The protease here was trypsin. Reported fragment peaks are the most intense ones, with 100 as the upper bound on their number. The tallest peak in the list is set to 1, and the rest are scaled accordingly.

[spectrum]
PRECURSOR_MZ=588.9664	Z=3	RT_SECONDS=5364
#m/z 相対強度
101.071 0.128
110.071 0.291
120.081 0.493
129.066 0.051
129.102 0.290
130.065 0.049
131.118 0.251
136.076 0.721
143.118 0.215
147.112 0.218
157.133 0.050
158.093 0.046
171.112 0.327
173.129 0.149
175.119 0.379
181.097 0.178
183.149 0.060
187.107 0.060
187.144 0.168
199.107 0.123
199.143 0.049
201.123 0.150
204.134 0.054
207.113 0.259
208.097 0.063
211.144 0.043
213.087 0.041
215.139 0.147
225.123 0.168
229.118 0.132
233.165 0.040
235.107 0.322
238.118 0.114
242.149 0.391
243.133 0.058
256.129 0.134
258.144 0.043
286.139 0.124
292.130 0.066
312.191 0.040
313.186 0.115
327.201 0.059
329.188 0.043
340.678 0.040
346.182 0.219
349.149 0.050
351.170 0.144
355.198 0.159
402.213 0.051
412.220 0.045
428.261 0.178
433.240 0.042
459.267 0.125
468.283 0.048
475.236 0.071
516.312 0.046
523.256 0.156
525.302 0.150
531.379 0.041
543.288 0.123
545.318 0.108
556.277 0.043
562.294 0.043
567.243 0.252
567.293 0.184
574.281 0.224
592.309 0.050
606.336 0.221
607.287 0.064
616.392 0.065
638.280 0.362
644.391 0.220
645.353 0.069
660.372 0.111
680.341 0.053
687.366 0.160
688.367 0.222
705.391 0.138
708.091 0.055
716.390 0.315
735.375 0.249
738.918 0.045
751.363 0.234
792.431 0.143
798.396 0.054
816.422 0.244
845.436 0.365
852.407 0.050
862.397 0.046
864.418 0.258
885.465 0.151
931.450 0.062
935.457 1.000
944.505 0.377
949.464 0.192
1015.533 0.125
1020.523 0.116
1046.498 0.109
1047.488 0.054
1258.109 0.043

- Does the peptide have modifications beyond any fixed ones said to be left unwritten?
  Yes. To be listed: oxidation on M15.

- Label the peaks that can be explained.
  147.112 = y1, 204.134 = y2, 351.170 = y3, 567.243 = y5, 638.280 = y6, 751.363 = y7, 852.407 = y8, 949.464 = y9, 475.236 = y9++, 211.144 = b2, 468.283 = b5, 525.302 = b6, 688.367 = b7, 816.422 = b8, 129.102 = y1-H2O, 187.107 = y2-NH3, 574.281 = y6-CH4SO, 687.366 = y7-CH4SO, 885.465 = y9-CH4SO, 931.450 = y9-H2O, 183.149 = a2, 660.372 = a7, 238.118 = internal PSA-H2O, 256.129 = internal PSA, 258.144 = internal SAV, 312.191 = internal PTL, 349.149 = internal GYQ, 355.198 = internal PSAV, 412.220 = internal PSAVG, 101.071 = Q immonium, 136.076 = Y immonium

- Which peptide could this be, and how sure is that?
    IPSAVGYQPTLASEM[+15.9949]GK - 0.99

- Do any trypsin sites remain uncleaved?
  There are none.

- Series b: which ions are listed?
  b2, b5, b6, b7 and b8.

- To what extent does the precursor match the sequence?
  Compared with the calculated m/z (588.9661), the error amounts to +0.6 ppm.